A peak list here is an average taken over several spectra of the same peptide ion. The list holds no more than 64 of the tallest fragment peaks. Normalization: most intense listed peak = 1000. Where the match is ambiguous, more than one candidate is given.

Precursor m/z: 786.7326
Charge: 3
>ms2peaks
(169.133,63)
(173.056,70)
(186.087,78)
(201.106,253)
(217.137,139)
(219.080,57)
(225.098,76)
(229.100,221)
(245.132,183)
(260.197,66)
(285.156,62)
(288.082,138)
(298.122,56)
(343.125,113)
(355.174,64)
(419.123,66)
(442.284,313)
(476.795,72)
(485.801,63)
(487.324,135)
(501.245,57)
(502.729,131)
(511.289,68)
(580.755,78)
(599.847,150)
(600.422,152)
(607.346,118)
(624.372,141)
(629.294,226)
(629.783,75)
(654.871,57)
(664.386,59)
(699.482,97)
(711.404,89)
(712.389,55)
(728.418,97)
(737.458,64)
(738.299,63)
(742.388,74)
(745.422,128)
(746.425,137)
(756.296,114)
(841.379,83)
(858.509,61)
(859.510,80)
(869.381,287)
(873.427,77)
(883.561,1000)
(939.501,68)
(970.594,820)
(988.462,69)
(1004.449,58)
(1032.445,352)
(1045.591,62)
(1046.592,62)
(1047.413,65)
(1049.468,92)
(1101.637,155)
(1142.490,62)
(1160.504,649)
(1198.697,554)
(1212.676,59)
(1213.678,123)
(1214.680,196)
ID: GN[Deamidated]DMISHLYQPMSPSVLNLIK
Match probability: 99%
Calculated monoisotopic mass: 2357.1759 Da; Matched intensity: 69%; Cleavages seen: 13 of 20; Protein match: Phosphoenolpyruvate-protein phosphotransferase (ptsI, P08839)
Marked peaks: 260.20 -> y2, 487.32 -> y4, 699.48 -> y6, 883.56 -> y8, 442.28 -> y8(2+), 970.59 -> y9, 485.80 -> y9(2+), 1101.64 -> y10, 1198.70 -> y11, 599.85 -> y11(2+), 173.06 -> b2, 288.08 -> b3, 419.12 -> b4, 756.30 -> b7, 869.38 -> b8, 1032.45 -> b9, 1160.50 -> b10, 580.76 -> b10(2+), 476.80 -> y9-18(2+), 654.87 -> y12-18(2+), 1142.49 -> b10-18, 841.38 -> a8, 1004.45 -> a9, 201.11 -> int(PM-28), 217.14 -> int(MI-28), 219.08 -> int(MS), 225.10 -> int(SH), 229.10 -> int(PM), 245.13 -> int(MI), 501.25 -> int(SHLY), 511.29 -> int(PSVLN), 624.37 -> int(PSVLNL)

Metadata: The sample was taken from Escherichia coli. Dissociation method: HCD.